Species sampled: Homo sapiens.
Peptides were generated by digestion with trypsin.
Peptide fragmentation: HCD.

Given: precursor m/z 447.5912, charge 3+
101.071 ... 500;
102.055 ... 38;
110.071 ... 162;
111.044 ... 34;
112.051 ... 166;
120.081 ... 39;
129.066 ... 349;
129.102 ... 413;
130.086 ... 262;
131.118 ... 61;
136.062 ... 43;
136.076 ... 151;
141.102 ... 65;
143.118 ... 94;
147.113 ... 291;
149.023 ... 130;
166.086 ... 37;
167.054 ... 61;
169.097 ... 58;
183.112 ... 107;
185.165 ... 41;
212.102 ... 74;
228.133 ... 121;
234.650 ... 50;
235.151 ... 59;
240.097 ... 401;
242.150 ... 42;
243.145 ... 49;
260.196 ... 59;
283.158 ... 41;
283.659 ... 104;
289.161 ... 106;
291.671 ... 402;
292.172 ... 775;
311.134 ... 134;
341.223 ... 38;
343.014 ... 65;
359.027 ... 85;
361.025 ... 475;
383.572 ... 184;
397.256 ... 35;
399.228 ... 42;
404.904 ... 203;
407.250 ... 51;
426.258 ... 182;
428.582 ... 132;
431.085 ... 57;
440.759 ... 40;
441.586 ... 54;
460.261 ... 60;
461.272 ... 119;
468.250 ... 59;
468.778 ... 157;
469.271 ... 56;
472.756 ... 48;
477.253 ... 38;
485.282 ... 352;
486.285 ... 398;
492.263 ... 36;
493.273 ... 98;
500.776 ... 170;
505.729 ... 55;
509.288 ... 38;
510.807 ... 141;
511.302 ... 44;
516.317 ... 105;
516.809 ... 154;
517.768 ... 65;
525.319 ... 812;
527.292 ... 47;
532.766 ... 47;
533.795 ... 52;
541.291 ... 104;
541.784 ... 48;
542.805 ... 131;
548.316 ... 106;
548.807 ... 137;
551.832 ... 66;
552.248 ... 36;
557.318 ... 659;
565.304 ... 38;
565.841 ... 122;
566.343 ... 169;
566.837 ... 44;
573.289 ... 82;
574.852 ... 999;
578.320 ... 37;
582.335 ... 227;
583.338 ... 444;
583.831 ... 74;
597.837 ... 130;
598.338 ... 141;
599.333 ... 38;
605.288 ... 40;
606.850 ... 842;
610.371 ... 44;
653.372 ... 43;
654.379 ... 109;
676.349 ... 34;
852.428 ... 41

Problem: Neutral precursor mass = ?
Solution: The value is 1339.752 Da, the product of (m/z − 1.00728) and 3.

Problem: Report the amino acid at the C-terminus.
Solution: Lysine (K)

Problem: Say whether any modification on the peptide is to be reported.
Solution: Yes. Modification(s): oxidation on M5.

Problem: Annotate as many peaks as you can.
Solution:
101.07	a(2)
110.07	immonium H
129.07	b(2)
129.10	y(1)-H2O
130.09	y(1)-NH3
147.11	y(1)
228.13	b(3)
260.20	y(2)
341.22	b(4)
397.26	y(3)
404.90	y(10)+++
407.25	int(RHL)
426.26	p-CH4SO+++
428.58	y(11)+++
441.59	p-H2O+++
468.78	y(8)-CH4SO++
472.76	b(9)++
492.26	y(8)-NH3++
500.78	y(8)++
525.32	y(9)-CH4SO++
532.77	b(10)-NH3++
541.29	b(10)++
548.32	y(9)-H2O++
548.81	y(9)-NH3++
557.32	y(9)++
574.85	y(10)-CH4SO++
597.84	b(11)++
598.34	y(10)-NH3++
606.85	y(10)++

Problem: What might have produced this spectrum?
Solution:
1) GAVLM[Oxidation]RGSRHLK (99%)